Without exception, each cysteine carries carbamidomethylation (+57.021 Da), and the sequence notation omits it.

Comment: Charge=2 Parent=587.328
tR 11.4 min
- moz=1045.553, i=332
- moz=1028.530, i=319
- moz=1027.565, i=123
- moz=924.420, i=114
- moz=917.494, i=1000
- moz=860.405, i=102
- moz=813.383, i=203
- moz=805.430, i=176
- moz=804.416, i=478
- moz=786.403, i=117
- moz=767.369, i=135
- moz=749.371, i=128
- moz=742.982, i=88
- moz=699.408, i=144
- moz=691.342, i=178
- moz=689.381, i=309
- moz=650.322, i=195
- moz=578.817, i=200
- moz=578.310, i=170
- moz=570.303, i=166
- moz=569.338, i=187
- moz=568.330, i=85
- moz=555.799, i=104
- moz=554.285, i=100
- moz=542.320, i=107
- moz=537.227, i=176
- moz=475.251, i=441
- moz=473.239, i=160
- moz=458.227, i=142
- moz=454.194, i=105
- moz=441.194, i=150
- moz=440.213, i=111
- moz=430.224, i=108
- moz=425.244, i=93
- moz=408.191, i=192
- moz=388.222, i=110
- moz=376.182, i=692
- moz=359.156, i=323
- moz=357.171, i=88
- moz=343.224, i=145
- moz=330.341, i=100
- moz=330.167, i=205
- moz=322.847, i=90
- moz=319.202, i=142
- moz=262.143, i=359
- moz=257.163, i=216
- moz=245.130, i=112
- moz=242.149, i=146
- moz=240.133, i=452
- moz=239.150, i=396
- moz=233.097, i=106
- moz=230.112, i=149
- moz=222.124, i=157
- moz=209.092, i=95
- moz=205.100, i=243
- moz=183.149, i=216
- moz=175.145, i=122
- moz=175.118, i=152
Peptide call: KQLDTLVNDK, probability 99%
Chemical formula: C50H88N14O18 | Bond coverage: 7 of 9 | Order not fixed by the main ion series: T5-L6, D9-K10
Matched peaks:
917.494	y8
376.182	y3
804.416	y7
240.133	b2-17
475.251	y4
239.150	b2-18
262.143	y2
1045.553	y9
359.156	y3-17
1028.530	y9-17
689.381	y6
257.163	b2
330.167	int(LDT)
578.817	parent-17(2+)
242.149	int(QL)
699.408	b6
458.227	y4-17
786.403	y7-18

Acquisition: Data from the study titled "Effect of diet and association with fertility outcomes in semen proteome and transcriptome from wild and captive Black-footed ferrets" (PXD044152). The sample was taken from Mustela nigripes. Semen from wild and captive black-footed ferrets kept on different diets (wild prairie dog diet, control horsemeat diet, vitamin E supplemented diet, carcass diet) was profiled by proteomics and transcriptomics to explore links between diet, captivity and fertility. For proteomics, semen from animals of the same diet group was pooled because protein amounts were small. Experimental condition: material: semen (pooled by diet group); method: C18 nanoLC 60 min, Orbitrap Exploris 480, data-dependent acquisition. enzyme=trypsin.